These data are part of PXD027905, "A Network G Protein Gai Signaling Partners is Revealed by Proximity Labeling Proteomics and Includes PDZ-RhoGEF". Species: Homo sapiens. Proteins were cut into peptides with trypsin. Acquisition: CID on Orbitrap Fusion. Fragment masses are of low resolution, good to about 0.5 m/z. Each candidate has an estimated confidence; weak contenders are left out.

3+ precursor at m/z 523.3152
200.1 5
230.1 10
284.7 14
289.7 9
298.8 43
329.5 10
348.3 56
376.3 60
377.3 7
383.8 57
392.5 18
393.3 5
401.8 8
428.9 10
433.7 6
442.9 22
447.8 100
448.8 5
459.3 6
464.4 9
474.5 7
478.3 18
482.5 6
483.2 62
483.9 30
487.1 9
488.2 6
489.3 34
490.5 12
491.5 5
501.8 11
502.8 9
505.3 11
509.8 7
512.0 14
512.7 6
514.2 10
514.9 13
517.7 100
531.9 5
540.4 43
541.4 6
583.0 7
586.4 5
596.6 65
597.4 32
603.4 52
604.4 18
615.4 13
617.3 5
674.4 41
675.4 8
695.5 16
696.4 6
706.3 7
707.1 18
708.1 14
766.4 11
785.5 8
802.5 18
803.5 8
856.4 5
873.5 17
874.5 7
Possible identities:
- [TMT6plex]-AASHVAQANLK[TMT6plex], firm, 99%
Chemical formula: C63[13C]8H120N18[15N]2O19; Explained intensity: 69%; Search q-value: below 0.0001; Order taken from the database: A1-S3
Ions assigned:
298.8,b4++
348.3,b5++
376.3,y1+
377.3,y1+ 13C
383.8,b6++
401.8,y5++
447.8,b7++
459.3,b3+
483.2,b8++
487.1,y7++
489.3,y2+
490.5,y2+ 13C
517.7,precursor-H2O+++
540.4,b9++
586.4,y3-NH3+
596.6,b10++
603.4,y3+
604.4,y3+ 13C
674.4,y4+
675.4,y4+ 13C
695.5,b5+
696.4,b5+ 13C
766.4,b6+
785.5,y5-NH3+
802.5,y5+
803.5,y5+ 13C
873.5,y6+
874.5,y6+ 13C